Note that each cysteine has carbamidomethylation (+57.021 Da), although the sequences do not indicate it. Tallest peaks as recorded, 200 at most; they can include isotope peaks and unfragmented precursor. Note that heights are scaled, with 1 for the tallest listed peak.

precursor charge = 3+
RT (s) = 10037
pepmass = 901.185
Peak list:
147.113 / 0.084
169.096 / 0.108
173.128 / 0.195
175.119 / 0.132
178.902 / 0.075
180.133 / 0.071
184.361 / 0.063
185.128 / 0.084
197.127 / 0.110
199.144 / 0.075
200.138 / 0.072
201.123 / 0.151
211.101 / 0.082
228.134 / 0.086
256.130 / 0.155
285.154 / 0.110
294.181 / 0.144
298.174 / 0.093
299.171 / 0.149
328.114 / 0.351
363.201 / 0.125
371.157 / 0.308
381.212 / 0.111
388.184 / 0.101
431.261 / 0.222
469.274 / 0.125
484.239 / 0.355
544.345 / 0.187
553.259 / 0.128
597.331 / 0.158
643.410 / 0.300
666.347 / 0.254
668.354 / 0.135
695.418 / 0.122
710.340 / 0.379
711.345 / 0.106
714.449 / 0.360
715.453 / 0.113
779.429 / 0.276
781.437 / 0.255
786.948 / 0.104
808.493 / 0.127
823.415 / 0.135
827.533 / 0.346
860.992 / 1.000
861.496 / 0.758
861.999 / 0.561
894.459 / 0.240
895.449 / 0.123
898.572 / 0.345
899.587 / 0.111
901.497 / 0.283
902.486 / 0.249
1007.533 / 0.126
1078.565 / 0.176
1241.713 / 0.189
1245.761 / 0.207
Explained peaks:
147.11 → y1
169.10 → internal PA
173.13 → a2
185.13 → internal LA
197.13 → internal PV
200.14 → internal IN-CO
201.12 → b2
228.13 → internal IN
256.13 → internal PAS
285.15 → internal NAV
294.18 → internal PPV
298.17 → b3
299.17 → internal INA
371.16 → internal PASD
381.21 → internal PPVS
431.26 → y4
484.24 → internal PASDL
544.35 → y5
553.26 → b6-H2O
643.41 → y6
666.35 → b7-H2O
714.45 → y7
715.45 → y7 isotope
779.43 → b8-H2O
827.53 → y8
860.99 → y17++
861.50 → y17++ isotope
862.00 → y17++ 2nd isotope
898.57 → y9
1241.71 → y12
ID: SLPASDLILAPPVSVDDLALAVINAVK (confidence 90%)
Mods: none
Formula: C123H209N29O38
Calculated monoisotopic mass: 2700.5313 Da
Source protein: NAD(P)-binding domain-containing protein (C24_LOCUS3180, A0A5S9WKU3)
Position in protein: 248-274
Organism: Arabidopsis thaliana

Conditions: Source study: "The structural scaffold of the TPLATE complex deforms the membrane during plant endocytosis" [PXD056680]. Organism: Arabidopsis thaliana. Enzyme used for proteolysis: trypsin.